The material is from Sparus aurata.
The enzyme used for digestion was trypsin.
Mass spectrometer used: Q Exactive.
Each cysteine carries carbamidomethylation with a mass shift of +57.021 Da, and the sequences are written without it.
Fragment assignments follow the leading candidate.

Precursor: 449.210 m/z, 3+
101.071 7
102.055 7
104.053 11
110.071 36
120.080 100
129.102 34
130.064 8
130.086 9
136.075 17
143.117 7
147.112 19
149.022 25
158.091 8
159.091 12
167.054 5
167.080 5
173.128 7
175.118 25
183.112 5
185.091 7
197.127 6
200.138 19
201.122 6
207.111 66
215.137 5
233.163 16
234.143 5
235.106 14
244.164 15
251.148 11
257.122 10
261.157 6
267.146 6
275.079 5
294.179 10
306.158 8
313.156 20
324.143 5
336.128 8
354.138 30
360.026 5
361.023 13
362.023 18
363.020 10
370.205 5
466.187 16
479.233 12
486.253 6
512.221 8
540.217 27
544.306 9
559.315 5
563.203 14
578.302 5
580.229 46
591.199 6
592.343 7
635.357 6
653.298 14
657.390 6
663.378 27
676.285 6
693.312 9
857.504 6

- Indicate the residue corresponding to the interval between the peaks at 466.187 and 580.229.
  Spacing 114.042 -> asparagine (N), residue mass 114.043.

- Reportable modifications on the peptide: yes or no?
  No, there is none to report.

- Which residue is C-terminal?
  Residue: arginine (R).

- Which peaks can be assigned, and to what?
  y4 580.23, imm H 110.07, b3 354.14, b4 540.22, y1 175.12, y3 466.19, b5 653.30, y4-NH3 563.20, imm W 159.09, imm M 104.05, y5 693.31, b8-NH3 2+ 512.22, y2 306.16, b3-H2O 336.13, y1-NH3 158.09, imm E 102.06, y5-NH3 676.29

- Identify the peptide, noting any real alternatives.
  SEHWIINCMR
Chance of being right: 99%
Next best: nothing close

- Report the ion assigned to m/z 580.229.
  The peak at m/z 580.229 is y4: the last 4 residues (NCMR), charge 1+.